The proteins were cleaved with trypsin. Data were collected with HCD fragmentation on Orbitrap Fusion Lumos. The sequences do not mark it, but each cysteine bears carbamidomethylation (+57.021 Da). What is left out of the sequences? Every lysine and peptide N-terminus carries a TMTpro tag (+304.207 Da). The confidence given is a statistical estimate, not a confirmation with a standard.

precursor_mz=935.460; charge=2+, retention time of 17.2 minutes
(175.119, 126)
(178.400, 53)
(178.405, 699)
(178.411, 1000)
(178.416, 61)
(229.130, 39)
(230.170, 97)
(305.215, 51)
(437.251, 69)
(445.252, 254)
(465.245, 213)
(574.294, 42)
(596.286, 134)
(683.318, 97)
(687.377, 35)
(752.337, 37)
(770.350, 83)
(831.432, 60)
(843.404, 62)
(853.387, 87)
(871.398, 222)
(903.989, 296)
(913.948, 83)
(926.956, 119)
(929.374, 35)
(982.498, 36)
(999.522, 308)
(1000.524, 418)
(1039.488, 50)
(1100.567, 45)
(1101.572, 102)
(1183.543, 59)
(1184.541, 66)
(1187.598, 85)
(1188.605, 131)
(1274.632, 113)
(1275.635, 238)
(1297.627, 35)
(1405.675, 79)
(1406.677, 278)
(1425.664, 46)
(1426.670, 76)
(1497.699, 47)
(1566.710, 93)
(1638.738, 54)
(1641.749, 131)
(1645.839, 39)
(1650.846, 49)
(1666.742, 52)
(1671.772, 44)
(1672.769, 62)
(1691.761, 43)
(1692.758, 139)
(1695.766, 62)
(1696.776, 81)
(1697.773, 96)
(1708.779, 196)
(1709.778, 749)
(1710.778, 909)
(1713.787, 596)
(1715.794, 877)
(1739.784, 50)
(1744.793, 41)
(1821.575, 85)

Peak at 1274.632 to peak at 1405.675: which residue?
The residue matching the gap of 131.043 is methionine (M), residue mass 131.040.

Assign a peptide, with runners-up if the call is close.
CMSSTPAGSIEAQAR
Reliability: firm, 99%
Not ruled out: none

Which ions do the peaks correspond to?
y10 = 999.522, y4 = 445.252, b5 = 871.398, b1 = 465.245, b2 = 596.286, y1 = 175.119, y13 = 1274.632, b3 = 683.318, b5-H2O = 853.387, y12 = 1187.598, b4 = 770.350, y14 = 1405.675, b11 13C = 1426.670, a1 = 437.251, b9 13C = 1184.541, a5 = 843.404, y8 = 831.432, b9 = 1183.543, intact tag = 305.215, b7 = 1039.488, b11 = 1425.664, y11 = 1100.567, y5 = 574.294, y2-NH3 = 229.130, b4-H2O = 752.337, y10-NH3 = 982.498, y6 = 687.377

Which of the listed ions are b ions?
b1, b2, b3, b4, b5, b7, b9 and b11.